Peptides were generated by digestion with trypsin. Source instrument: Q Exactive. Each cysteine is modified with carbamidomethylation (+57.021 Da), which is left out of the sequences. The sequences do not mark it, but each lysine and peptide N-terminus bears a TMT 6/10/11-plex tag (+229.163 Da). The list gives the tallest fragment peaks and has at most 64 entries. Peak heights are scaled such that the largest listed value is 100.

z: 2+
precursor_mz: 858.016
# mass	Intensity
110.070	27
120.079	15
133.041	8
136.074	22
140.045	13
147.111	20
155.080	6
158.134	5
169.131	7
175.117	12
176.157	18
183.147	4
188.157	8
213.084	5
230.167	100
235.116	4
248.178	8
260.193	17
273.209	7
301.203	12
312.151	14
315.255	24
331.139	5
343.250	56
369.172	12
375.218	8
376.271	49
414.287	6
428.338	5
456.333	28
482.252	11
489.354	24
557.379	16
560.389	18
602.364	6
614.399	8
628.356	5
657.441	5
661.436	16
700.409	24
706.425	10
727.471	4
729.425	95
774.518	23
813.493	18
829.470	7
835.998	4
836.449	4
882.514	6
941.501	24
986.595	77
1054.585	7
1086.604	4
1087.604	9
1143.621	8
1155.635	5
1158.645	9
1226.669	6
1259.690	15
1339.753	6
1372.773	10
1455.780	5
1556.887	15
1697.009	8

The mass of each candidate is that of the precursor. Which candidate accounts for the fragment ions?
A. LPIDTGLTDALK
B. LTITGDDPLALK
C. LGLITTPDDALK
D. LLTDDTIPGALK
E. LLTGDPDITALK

The answer is LLTGDPDITALK, option E. b and y ions matched: 8 for A, 10 for B, 8 for C, 13 for D and 19 for E.

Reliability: near certain, 99%
Fragment matches: internal-DP = 213.084 | cleaved tag = 230.167 | a1 = 315.255 | b1 = 343.250 | y1 = 376.271 | a2 = 428.338 | b2 = 456.333 | y2 = 489.354 | b3 = 557.379 | y3 = 560.389 | b4 = 614.399 | y4 = 661.436 | b5 = 729.425 | y5 = 774.518 | b7 = 941.501 | y7 = 986.595 | b8 = 1054.585 | b9 = 1155.635 | y9 = 1158.645 | b10 = 1226.669 | y10 = 1259.690 | b11 = 1339.753 | y11 = 1372.773